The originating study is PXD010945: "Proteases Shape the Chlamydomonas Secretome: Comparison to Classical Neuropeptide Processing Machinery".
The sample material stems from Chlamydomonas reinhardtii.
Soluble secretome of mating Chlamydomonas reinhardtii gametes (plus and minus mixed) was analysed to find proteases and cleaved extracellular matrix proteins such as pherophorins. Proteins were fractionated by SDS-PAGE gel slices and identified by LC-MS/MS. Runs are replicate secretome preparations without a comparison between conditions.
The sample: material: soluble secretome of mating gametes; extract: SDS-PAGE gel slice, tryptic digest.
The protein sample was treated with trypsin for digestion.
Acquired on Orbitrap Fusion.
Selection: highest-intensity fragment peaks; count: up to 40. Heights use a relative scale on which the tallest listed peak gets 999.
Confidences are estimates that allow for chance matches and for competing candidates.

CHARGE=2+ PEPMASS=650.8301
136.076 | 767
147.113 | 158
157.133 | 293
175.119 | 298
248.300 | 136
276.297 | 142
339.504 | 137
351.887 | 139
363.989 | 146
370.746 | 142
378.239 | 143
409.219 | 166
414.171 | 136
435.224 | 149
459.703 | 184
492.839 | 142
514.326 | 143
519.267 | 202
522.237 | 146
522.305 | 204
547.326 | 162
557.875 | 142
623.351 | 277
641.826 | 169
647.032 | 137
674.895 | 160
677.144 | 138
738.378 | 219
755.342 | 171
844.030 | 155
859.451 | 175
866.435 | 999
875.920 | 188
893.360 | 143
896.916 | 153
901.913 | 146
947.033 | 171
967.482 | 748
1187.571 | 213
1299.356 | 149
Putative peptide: LGYTGADTIAYR
Est. probability: 0.99
Modified residues: none
Elemental formula: C58H89N15O19
Precursor error: -0.2 ppm
Explained intensity: 48%
Cleavages seen: 8 of 11
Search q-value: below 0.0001
Residues whose order the peaks leave open: G2-Y3, G5-A6, A10-Y11
Peak annotations:
m/z 866.435: y8
m/z 136.076: immonium Y
m/z 967.482: y9
m/z 175.119: y1
m/z 623.351: y5
m/z 738.378: y6
m/z 1187.571: y11
m/z 522.305: y4
m/z 641.826: p-H2O 2+
m/z 409.219: y3
m/z 435.224: b4